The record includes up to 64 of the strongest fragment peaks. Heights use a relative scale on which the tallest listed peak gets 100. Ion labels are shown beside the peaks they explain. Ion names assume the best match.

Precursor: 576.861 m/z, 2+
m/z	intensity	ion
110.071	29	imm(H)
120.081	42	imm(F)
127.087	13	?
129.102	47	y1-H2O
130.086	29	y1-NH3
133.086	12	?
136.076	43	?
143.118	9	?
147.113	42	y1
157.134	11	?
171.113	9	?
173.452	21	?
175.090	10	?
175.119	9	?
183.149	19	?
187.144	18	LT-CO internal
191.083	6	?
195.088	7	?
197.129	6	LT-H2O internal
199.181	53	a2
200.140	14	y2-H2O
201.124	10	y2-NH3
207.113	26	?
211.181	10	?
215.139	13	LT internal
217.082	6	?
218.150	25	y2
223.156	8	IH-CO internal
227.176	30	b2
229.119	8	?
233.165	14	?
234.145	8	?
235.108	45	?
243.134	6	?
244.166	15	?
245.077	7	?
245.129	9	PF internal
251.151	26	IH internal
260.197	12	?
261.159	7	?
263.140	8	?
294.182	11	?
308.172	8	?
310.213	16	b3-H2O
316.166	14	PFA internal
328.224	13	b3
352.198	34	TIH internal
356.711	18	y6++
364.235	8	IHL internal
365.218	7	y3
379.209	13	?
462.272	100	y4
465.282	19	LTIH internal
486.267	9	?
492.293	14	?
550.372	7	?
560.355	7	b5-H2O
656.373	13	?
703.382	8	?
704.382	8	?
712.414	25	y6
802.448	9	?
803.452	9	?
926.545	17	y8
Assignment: ILTIHLPFAK
Match confidence: 0.99
Share of listed intensity explained: 60% | Bond coverage: 7 of 9 | From protein: arsenite-transporting ATPase (arsA, D5REL5) | Neutral mass: 1151.707 Da

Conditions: Species sampled: Fusobacterium nucleatum subsp. nucleatum ATCC 23726. Conditions of this sample: strain: ATCC 23726; material: cells; genome: NZ_CP028109.1. Digestion: trypsin. MS2 spectra: HCD, acquired on Orbitrap Fusion.